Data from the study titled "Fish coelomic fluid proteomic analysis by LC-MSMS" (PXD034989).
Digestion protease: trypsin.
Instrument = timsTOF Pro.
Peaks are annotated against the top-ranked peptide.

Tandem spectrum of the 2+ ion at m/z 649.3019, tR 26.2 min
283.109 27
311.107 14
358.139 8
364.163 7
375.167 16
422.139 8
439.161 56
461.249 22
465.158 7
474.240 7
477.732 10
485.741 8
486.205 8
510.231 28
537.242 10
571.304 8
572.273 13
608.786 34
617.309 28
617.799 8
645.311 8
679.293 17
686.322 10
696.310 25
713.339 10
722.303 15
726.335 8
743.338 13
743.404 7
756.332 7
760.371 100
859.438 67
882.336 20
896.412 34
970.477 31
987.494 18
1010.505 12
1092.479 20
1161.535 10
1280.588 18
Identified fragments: y3 +WQK = 461.249, y6 +GNQ = 760.371, y7 +V = 859.438, y8 +Q = 987.494, b2 +M(ox)Y = 311.107, b3 +Q = 439.161, y4-NH3 = 572.273, y5-NH3 = 686.322, y6-NH3 = 743.338, y8-NH3 = 970.477, y8-NH3 2+ = 485.741, b3-CH4SO = 375.167, b3-NH3 = 422.139, a2 = 283.109, int. GNQW = 486.205
Assignment: M(ox)YQVGNQWQK
Chance of being right: 90%
Molecular formula: C57H84N16O17S
Theoretical neutral mass: 1296.5921 Da
Intensity explained: 53%
Measured neutral mass: 1296.589 Da